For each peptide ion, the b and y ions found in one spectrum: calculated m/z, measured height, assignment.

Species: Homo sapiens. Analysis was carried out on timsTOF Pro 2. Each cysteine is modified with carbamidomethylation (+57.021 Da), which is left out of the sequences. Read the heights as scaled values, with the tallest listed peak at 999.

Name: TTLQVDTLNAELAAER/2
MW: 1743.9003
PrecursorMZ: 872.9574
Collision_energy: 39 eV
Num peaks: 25
304.162 470 y2
316.187 594 b3
375.199 517 y3
444.245 999 b4
446.236 382 y4
543.314 470 b5
559.320 599 y5
658.341 241 b6
688.362 635 y6
759.388 829 b7
759.400 540 y7
872.472 611 b8
873.442 940 y8
986.515 417 b9
986.527 635 y9
1057.552 53 b10
1087.574 764 y10
1186.595 194 b11
1202.601 429 y11
1299.679 129 b12
1301.670 417 y12
1370.716 247 b13
1429.728 476 y13
1441.753 235 b14
1570.796 276 b15

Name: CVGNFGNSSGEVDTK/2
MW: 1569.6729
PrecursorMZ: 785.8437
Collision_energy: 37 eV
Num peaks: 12
317.128 849 b3
431.171 752 b4
578.239 494 b5
635.261 999 b6
648.320 601 y6
735.352 97 y7
822.384 290 y8
993.448 279 y10
1140.517 795 y11
1208.500 408 b12
1254.560 537 y12
1311.581 236 y13

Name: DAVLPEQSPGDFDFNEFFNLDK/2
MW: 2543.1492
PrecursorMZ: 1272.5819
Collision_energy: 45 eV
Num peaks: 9
375.224 438 y3
399.224 742 b4
489.267 999 y4
496.277 419 b5
753.378 580 b7
840.410 390 b8
1109.511 276 b11
1435.653 266 y11
1632.718 428 b15

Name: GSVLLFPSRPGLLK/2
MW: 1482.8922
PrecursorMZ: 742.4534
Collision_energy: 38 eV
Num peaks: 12
244.129 999 b3
357.213 300 b4
470.297 300 b5
527.355 166 y5
617.366 128 b6
683.456 243 y6
770.488 414 y7
867.541 485 y8
1014.609 281 y9
1127.693 233 y10
1240.778 95 y11
1337.794 43 b13

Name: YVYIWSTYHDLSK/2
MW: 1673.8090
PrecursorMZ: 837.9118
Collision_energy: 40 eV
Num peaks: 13
263.139 348 b2
426.202 999 b3
462.256 290 y4
539.286 413 b4
599.315 470 y5
725.366 376 b5
762.378 224 y6
950.458 803 y8
1136.537 376 y9
1249.621 253 y10
1328.595 72 b10
1412.684 72 y11
1441.679 253 b11